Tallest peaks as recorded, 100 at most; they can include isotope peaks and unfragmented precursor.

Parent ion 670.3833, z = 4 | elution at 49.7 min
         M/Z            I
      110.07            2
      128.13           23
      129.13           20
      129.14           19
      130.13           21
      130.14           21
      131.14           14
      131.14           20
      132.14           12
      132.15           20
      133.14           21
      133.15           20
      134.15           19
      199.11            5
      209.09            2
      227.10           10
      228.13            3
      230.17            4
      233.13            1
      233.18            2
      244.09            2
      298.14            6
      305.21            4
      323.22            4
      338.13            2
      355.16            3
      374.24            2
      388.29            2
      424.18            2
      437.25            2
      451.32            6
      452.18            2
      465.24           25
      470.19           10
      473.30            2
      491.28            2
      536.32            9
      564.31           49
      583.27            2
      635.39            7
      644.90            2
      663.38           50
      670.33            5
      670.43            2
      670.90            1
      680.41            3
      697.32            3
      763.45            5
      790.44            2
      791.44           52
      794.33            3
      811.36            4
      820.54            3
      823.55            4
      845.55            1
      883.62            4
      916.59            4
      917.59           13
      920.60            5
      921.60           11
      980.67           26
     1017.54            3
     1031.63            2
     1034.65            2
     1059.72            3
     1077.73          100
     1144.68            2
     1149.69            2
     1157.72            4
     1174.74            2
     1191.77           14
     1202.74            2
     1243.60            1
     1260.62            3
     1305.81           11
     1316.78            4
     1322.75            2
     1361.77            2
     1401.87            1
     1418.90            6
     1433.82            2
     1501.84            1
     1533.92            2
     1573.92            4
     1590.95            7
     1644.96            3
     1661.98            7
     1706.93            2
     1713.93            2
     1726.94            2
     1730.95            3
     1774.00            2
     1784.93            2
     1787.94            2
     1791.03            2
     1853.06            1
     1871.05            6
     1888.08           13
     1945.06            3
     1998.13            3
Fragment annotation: 451.32 is y1, 883.62 is y2, 980.67 is y3, 1077.73 is y4, 1191.77 is y5, 1305.81 is y6, 1418.90 is y7, 1533.92 is y8, 1590.95 is y9, 1661.98 is y10, 1791.03 is y11, 1888.08 is y12, 465.24 is b1, 564.31 is b2, 663.38 is b3, 791.44 is b4, 1017.54 is b6, 1260.62 is b9, 1059.72 is y4-H2O, 1174.74 is y5-NH3, 644.90 is y6-NH3++, 1401.87 is y7-NH3, 1573.92 is y9-NH3, 1644.96 is y10-NH3, 1774.00 is y11-NH3, 1871.05 is y12-NH3, 1998.13 is y13-H2O, 1243.60 is b9-NH3, 437.25 is a1, 536.32 is a2, 635.39 is a3, 763.45 is a4, 199.11 is internal PE-CO, 209.09 is internal PE-H2O, 227.10 is internal PE, 228.13 is internal VQ, 244.09 is internal AGD, 298.14 is internal PEA, 355.16 is internal QPE, 470.19 is internal PEAGD, 583.27 is internal PEAGDL, 305.21 is intact tag, 128.13 is reporter ion, 129.13 is reporter ion, 129.14 is reporter ion, 130.13 is reporter ion, 130.14 is reporter ion, 131.14 is reporter ion, 131.14 is reporter ion, 132.14 is reporter ion, 132.15 is reporter ion, 133.14 is reporter ion, 133.15 is reporter ion, 134.15 is reporter ion
Peptide call: [+304.2071]-C[+57.0215]VVQPEAGDLNNPPK[+304.2071]K[+304.2071] 0.99
Modifications: a TMTpro tag on the N-terminus, carbamidomethylation on C1, a TMTpro tag on K15 and a TMTpro tag on K16
Chemical formula: C99[13C]21H199N25[15N]6O34S
Theoretical neutral mass: 2677.5043 Da
Error: -0.1 ppm
Matched intensity: 84%
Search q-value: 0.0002
Taxon: Rattus norvegicus

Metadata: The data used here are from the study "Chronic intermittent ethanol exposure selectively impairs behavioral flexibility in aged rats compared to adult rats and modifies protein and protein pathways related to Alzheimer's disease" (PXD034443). Sample organism: Rattus norvegicus. The sample: material: hippocampus; time: aged (70 weeks old at start); tmt mix: ethanol gavage and water gavage rats; fraction: 17. Protease: trypsin. MS/MS acquired on Q Exactive HF.